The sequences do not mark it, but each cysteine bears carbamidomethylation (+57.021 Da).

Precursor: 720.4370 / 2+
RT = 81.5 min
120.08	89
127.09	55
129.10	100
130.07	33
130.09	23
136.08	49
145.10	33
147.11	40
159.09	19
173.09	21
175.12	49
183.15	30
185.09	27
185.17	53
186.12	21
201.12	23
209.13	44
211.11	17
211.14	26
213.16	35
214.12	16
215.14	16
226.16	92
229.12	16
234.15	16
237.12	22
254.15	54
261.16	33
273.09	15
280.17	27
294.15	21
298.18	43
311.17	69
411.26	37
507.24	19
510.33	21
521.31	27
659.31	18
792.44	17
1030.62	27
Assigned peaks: 147.11 y1 +K, 261.16 y2 +N, 521.31 y4 +FL, 1030.62 y9, 254.15 b2 +(+26)-QV, 311.17 b3 +G, 129.10 y1-H2O, 130.09 y1-NH3, 237.12 b2-NH3, 294.15 b3-NH3, 127.09 a1, 226.16 a2, 280.17 int(PSI-H2O), 298.18 int(PSI), 411.26 int(PSII), 510.33 int(PSIIV), 120.08 imm(F)
Rank 1: (+26)-QVGVPSIIVFLNK
Probability: 0.80
Measured neutral mass: 1438.859 Da

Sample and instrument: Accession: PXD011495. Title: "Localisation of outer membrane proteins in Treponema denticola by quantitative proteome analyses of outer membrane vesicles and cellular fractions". The specimen is from Treponema denticola ATCC 35405. Protease: trypsin. Fragmentation: HCD; instrument: Q Exactive.